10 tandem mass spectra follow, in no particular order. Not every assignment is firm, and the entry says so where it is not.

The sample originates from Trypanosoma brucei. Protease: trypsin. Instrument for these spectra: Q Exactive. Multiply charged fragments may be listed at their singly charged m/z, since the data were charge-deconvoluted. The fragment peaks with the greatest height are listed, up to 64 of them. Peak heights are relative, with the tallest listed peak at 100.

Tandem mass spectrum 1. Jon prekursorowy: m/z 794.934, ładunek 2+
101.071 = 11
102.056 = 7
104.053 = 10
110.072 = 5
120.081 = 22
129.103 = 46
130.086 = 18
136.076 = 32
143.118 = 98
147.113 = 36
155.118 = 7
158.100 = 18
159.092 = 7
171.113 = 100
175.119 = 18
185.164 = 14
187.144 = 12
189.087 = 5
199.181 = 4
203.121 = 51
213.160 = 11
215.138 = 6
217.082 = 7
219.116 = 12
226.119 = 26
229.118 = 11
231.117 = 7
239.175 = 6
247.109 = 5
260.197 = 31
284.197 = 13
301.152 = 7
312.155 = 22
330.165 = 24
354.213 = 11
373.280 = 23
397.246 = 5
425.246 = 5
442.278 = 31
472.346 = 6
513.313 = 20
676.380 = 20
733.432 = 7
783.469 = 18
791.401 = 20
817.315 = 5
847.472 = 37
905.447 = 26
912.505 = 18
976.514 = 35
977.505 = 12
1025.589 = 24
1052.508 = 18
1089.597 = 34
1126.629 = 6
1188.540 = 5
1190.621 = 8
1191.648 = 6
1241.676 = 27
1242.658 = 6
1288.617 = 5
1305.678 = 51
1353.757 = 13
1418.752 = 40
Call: AVLN[Deamidated]TLENNM[Oxidation]VLLK, 0.95
Modified residues: deamidation on N4 and oxidation on M10; Chemical formula: C69H121N17O23S; Monoisotopic mass: 1587.8542 Da; Organism: Trypanosoma brucei
Peaks accounted for: 102.056 = immonium E; 104.053 = immonium M; 129.103 = y1-H2O; 130.086 = y1-NH3; 143.118 = a2; 147.113 = y1; 171.113 = b2; 185.164 = int VL-CO; 187.144 = int TL-CO; 189.087 = int N[Deamidated]T-CO; 213.160 = int VL; 215.138 = int TL; 217.082 = int N[Deamidated]T; 219.116 = int M[Oxidation]V-CO; 229.118 = int LN[Deamidated]; 247.109 = int M[Oxidation]V; 260.197 = y2; 284.197 = b3; 312.155 = int LN[Deamidated]T-H2O; 330.165 = int LN[Deamidated]T; 373.280 = y3; 472.346 = y4; 733.432 = y6; 783.469 = y7-CH4SO; 847.472 = y7; 976.514 = y8; 1089.597 = y9; 1241.676 = y11-CH4SO; 1305.678 = y11; 1418.752 = y12

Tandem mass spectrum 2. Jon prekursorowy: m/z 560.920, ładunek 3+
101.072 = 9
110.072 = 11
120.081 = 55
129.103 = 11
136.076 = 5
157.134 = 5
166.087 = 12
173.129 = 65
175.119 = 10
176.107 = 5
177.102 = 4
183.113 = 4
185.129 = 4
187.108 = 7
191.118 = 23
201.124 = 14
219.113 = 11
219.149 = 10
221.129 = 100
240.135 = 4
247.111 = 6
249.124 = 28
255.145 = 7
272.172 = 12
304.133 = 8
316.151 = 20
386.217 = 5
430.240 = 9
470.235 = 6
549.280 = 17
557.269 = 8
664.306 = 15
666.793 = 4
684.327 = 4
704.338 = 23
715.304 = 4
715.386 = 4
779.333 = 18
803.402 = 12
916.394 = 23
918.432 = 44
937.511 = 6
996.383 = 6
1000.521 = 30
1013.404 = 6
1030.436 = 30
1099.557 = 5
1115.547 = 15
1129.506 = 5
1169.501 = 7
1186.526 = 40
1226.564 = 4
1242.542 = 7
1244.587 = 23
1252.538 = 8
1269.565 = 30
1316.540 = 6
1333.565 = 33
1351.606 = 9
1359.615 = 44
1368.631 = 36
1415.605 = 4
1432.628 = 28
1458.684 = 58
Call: TFVM[Oxidation]GVNHN[Deamidated]DYNPR, 0.99
Modified residues: oxidation on M4 and deamidation on N9; Chemical formula: C72H105N21O24S; Monoisotopic mass: 1679.7362 Da
Peaks accounted for: 110.072 = immonium H; 120.081 = immonium F; 136.076 = immonium Y; 175.119 = y1; 221.129 = a2; 247.111 = int VM[Oxidation]; 249.124 = b2; 255.145 = y2-NH3; 272.172 = y2; 304.133 = int VM[Oxidation]G; 386.217 = y3; 549.280 = y4; 664.306 = y5; 779.333 = y6; 916.394 = y7; 1013.404 = y8-NH3; 1030.436 = y8; 1129.506 = y9; 1169.501 = y10-NH3; 1186.526 = y10; 1269.565 = y11-CH4SO; 1316.540 = y11-NH3; 1333.565 = y11; 1368.631 = y12-CH4SO; 1415.605 = y12-NH3; 1432.628 = y12

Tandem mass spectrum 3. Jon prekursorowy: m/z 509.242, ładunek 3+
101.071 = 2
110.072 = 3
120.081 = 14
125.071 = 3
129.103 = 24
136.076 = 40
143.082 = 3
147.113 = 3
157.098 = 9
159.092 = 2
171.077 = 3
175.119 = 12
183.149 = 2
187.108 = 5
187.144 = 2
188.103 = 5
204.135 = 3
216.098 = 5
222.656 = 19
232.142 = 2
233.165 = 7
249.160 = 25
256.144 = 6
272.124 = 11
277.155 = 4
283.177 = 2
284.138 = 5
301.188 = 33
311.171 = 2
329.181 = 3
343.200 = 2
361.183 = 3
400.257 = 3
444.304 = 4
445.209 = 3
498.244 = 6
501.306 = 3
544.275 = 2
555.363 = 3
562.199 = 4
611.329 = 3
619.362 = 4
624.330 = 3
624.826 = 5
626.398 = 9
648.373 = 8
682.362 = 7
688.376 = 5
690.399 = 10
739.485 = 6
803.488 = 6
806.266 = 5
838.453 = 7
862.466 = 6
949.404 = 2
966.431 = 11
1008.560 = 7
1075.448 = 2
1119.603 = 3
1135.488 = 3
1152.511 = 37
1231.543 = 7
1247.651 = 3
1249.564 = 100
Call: YLPWM[Dioxidation]DEDIRR, 0.85; or none of these, 0.15
Modified residues: dioxidation on M5; Chemical formula: C67H100N18O21S; Monoisotopic mass: 1524.7031 Da; Organism: Trypanosoma brucei
Peaks accounted for: 136.076 = immonium Y; 159.092 = immonium W; 175.119 = y1; 222.656 = y3(2+); 249.160 = a2; 256.144 = int PW-CO; 277.155 = b2; 284.138 = int PW; 444.304 = y3; 562.199 = int PWM[Dioxidation]D; 688.376 = y5; 806.266 = int PWM[Dioxidation]DED; 949.404 = y7-NH3; 966.431 = y7; 1135.488 = y8-NH3; 1152.511 = y8; 1231.543 = y9-H2O; 1249.564 = y9

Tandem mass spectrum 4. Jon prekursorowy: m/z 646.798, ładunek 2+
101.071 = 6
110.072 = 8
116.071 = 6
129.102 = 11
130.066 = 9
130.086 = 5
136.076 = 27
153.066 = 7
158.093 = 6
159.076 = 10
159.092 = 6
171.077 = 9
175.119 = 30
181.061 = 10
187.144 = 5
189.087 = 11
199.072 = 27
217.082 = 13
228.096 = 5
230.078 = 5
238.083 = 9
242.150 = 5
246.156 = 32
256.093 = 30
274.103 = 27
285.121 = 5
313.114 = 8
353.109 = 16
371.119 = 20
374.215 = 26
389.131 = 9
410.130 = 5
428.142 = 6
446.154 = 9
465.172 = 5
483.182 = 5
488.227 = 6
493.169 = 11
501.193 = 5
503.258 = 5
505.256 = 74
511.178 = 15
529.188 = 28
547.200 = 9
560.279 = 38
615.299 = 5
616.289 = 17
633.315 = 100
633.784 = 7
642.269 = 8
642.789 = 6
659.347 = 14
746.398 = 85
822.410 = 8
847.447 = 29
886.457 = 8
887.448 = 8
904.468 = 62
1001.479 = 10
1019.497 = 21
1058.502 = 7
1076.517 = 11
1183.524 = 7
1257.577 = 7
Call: [Formyl]-STGDGTLQMQAR, 0.65; or S[Formyl]TGDGTLQMQAR, 0.15; or ST[Formyl]GDGTLQMQAR, 0.10
Organism: Trypanosoma brucei
Peaks accounted for for the first candidate: 101.071 = immonium Q; 158.093 = y1-NH3; 159.076 = int TG; 175.119 = y1; 189.087 = a2; 199.072 = b2-H2O; 217.082 = b2; 230.078 = int GDG; 242.150 = int LQ; 246.156 = y2; 256.093 = b3-H2O; 274.103 = b3; 371.119 = b4-H2O; 374.215 = y3; 389.131 = b4; 428.142 = b5-H2O; 446.154 = b5; 488.227 = y4-NH3; 505.256 = y4; 529.188 = b6-H2O; 547.200 = b6; 616.289 = y5-NH3; 633.315 = y5; 642.269 = b7-H2O; 746.398 = y6; 847.447 = y7; 886.457 = y8-H2O; 887.448 = y8-NH3; 904.468 = y8; 1001.479 = y9-H2O; 1019.497 = y9; 1058.502 = y10-H2O; 1076.517 = y10

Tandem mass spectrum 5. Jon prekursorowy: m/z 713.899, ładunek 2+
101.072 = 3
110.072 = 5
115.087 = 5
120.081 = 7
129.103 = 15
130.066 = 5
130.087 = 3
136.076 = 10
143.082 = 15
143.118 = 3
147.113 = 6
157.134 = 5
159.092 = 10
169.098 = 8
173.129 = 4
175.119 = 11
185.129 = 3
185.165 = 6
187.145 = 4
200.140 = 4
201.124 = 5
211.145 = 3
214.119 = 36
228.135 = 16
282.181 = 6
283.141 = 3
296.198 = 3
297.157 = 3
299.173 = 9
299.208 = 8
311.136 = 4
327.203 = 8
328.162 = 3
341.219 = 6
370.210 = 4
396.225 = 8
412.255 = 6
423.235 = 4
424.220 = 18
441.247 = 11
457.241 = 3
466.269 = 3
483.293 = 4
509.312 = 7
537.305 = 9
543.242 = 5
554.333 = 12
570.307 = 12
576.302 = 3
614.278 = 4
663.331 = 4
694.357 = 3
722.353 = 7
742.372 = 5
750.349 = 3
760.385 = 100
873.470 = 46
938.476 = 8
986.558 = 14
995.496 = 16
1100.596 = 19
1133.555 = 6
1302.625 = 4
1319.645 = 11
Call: AAALNIIPSTT[Formyl]GAAK, 0.65; or AAALNIIPST[Formyl]TGAAK, 0.15; or none of these, 0.20
Organism: Trypanosoma brucei
Peaks accounted for for the first candidate: 115.087 = a2; 129.103 = y1-H2O; 130.087 = y1-NH3; 143.082 = b2; 147.113 = y1; 157.134 = int AL-CO; 185.129 = int AL; 200.140 = y2-H2O; 201.124 = y2-NH3; 211.145 = int IP; 214.119 = b3; 228.135 = int LN; 299.173 = int ALN; 299.208 = a4; 327.203 = b4; 341.219 = int LNI; 370.210 = int AALN; 412.255 = int ALNI; 423.235 = b5-H2O; 424.220 = b5-NH3; 441.247 = b5; 457.241 = y5-H2O; 537.305 = b6-NH3; 543.242 = int PSTT[Formyl]GA; 554.333 = b6; 576.302 = y6; 663.331 = y7; 742.372 = y8-H2O; 760.385 = y8; 873.470 = y9; 986.558 = y10; 1100.596 = y11

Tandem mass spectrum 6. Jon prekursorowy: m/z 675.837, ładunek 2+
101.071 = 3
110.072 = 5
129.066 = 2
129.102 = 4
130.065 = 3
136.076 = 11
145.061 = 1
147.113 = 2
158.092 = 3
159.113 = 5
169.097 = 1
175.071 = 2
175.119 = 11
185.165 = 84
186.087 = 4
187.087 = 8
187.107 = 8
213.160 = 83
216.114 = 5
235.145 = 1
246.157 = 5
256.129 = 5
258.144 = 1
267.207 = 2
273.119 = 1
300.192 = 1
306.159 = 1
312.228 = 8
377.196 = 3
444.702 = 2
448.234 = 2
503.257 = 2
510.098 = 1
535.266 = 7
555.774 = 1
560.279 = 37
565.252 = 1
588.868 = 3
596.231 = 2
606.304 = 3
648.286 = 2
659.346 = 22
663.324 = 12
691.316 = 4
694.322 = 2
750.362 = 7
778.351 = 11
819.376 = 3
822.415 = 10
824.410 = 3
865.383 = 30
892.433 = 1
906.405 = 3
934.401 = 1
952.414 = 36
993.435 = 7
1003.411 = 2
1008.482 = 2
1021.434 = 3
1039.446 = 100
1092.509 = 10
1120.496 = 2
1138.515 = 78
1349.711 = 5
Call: VIVSSSS[Formyl]GASAAMR, 0.50; or VIVSSS[Formyl]SGASAAMR, 0.35
Organism: Trypanosoma brucei
Peaks accounted for for the first candidate: 101.071 = int GA-CO; 129.066 = int GA; 158.092 = y1-NH3; 159.113 = int VS-CO; 169.097 = int VS-H2O; 175.071 = int SS; 175.119 = y1; 185.165 = a2; 187.107 = int VS; 213.160 = b2; 300.192 = int IVS; 306.159 = y2; 312.228 = b3; 377.196 = y3; 448.234 = y4; 535.266 = y5; 606.304 = y6; 663.324 = y7; 778.351 = y8; 865.383 = y9; 934.401 = y10-H2O; 952.414 = y10; 1021.434 = y11-H2O; 1039.446 = y11; 1120.496 = y12-H2O; 1138.515 = y12

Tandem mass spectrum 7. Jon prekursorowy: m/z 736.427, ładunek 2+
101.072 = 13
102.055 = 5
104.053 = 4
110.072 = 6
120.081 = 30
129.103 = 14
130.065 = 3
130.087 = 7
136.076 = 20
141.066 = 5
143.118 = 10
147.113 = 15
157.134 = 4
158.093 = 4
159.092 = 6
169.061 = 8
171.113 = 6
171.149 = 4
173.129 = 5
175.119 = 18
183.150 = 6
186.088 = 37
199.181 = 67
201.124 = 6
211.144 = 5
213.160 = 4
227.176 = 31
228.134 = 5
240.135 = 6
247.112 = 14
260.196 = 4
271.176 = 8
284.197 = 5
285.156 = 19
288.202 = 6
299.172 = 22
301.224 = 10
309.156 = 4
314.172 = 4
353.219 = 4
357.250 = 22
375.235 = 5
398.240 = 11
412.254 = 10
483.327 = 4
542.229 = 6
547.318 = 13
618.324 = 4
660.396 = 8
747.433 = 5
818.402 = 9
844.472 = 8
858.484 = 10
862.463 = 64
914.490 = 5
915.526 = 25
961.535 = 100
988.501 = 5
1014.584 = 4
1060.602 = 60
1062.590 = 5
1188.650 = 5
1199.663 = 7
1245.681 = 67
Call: LIGQVVS[Formyl]SLTASLR, 0.85; or none of these, 0.15
Modified residues: formylation on S7; Chemical formula: C64H114N18O21; Monoisotopic mass: 1470.8406 Da; Organism: Trypanosoma brucei
Peaks accounted for: 101.072 = immonium Q; 143.118 = int IG-CO; 158.093 = y1-NH3; 171.113 = int IG; 173.129 = int SL-CO; 175.119 = y1; 186.088 = int GQ; 199.181 = a2; 201.124 = int SL; 227.176 = b2; 228.134 = int QV; 271.176 = y2-NH3; 284.197 = b3; 285.156 = int GQV; 288.202 = y2; 299.172 = int IGQ; 314.172 = int VVS[Formyl]; 375.235 = y3; 398.240 = int IGQV; 412.254 = b4; 547.318 = y5; 660.396 = y6; 747.433 = y7; 862.463 = y8; 961.535 = y9; 1060.602 = y10; 1188.650 = y11; 1245.681 = y12

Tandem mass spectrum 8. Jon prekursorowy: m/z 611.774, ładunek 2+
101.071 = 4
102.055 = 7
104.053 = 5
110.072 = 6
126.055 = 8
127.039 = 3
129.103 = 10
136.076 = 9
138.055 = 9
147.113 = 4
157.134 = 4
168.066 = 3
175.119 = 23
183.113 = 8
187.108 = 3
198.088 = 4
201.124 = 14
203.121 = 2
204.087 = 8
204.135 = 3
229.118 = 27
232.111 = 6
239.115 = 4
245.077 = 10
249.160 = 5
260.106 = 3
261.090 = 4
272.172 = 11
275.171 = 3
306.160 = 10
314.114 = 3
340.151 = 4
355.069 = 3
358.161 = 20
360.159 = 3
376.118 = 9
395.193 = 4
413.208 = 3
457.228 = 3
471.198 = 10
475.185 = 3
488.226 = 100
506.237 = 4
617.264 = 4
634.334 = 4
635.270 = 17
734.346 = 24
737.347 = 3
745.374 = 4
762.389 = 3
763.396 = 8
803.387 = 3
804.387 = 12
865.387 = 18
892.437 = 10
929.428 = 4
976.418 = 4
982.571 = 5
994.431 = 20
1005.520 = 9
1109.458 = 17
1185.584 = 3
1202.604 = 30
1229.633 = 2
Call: LDEMVEW[Oxidation]ER, 0.75; or none of these, 0.25
Peaks accounted for: 102.055 = immonium E; 104.053 = immonium M; 175.119 = y1; 201.124 = a2; 229.118 = b2; 245.077 = int DE; 261.090 = int EM; 340.151 = b3-H2O; 358.161 = b3; 360.159 = int EMV; 376.118 = int DEM; 475.185 = int DEMV; 488.226 = y3-H2O; 506.237 = y3; 617.264 = y4-H2O; 734.346 = y5; 865.387 = y6; 976.418 = y7-H2O; 994.431 = y7; 1109.458 = y8

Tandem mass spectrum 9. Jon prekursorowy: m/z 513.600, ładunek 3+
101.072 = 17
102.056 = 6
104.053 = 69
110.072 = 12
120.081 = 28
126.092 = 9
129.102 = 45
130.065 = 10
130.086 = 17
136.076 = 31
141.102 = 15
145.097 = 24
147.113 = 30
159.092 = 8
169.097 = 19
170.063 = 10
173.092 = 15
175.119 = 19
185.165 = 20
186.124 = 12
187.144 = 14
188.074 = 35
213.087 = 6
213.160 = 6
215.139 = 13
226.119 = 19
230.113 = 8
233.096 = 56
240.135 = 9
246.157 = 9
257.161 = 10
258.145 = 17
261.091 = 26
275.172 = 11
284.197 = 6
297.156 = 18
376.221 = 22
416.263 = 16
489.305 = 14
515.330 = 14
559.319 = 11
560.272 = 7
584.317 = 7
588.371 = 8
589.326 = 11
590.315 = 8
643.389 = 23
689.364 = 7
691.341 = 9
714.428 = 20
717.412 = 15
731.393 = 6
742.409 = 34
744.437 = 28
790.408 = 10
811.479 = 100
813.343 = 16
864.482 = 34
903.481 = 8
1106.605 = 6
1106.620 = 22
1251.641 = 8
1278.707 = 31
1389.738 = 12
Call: METAGK[Carbamidomethyl]FEVLTQK, 0.75; or none of these, 0.25
Peaks accounted for: 101.072 = immonium Q; 102.056 = immonium E; 104.053 = immonium M; 120.081 = immonium F; 129.102 = y1-H2O; 130.086 = y1-NH3; 147.113 = y1; 230.113 = int TAG; 233.096 = a2; 257.161 = y2-H2O; 258.145 = y2-NH3; 261.091 = b2; 275.172 = y2; 376.221 = y3; 489.305 = y4; 588.371 = y5; 717.412 = y6; 864.482 = y7; 1106.620 = y9; 1278.707 = y11; 1389.738 = y12-H2O

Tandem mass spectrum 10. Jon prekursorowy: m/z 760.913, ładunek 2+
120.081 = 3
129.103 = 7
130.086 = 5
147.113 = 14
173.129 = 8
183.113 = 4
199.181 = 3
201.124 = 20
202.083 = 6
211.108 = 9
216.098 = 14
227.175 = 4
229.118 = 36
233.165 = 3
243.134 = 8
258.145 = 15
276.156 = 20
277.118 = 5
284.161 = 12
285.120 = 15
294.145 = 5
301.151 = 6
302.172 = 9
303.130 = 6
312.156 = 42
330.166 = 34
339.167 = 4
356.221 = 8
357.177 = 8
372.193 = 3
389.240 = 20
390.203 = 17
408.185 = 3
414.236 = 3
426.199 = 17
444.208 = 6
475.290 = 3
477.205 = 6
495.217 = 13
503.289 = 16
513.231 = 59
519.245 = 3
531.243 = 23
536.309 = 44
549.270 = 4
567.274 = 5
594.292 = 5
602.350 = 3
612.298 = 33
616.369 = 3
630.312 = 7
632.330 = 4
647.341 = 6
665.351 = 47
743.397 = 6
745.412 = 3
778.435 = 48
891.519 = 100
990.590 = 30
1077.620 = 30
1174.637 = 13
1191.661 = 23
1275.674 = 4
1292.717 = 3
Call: [Formyl]-SLTNSVLIEFLEK, 0.85; or none of these, 0.15
Modified residues: formylation on the N-terminus; Chemical formula: C69H113N15O23; Monoisotopic mass: 1519.8134 Da; Organism: Trypanosoma brucei
Peaks accounted for: 120.081 = immonium F; 129.103 = y1-H2O; 130.086 = y1-NH3; 147.113 = y1; 199.181 = int LI-CO; 201.124 = a2; 202.083 = int NS; 211.108 = b2-H2O; 216.098 = int TN; 227.175 = int LI; 229.118 = b2; 243.134 = int IE; 258.145 = y2-H2O; 276.156 = y2; 277.118 = int EF; 285.120 = int TNS-H2O; 301.151 = int NSV; 302.172 = a3; 303.130 = int TNS; 312.156 = b3-H2O; 330.166 = b3; 356.221 = int LIE; 372.193 = int IEF-H2O; 389.240 = y3; 390.203 = int IEF; 414.236 = int NSVL; 426.199 = b4-H2O; 444.208 = b4; 503.289 = int LIEF; 513.231 = b5-H2O; 519.245 = int EFLE; 531.243 = b5; 536.309 = y4; 612.298 = b6-H2O; 630.312 = b6; 647.341 = y5-H2O; 665.351 = y5; 743.397 = b7; 778.435 = y6; 891.519 = y7; 990.590 = y8; 1077.620 = y9; 1174.637 = y10-NH3; 1191.661 = y10; 1275.674 = y11-NH3; 1292.717 = y11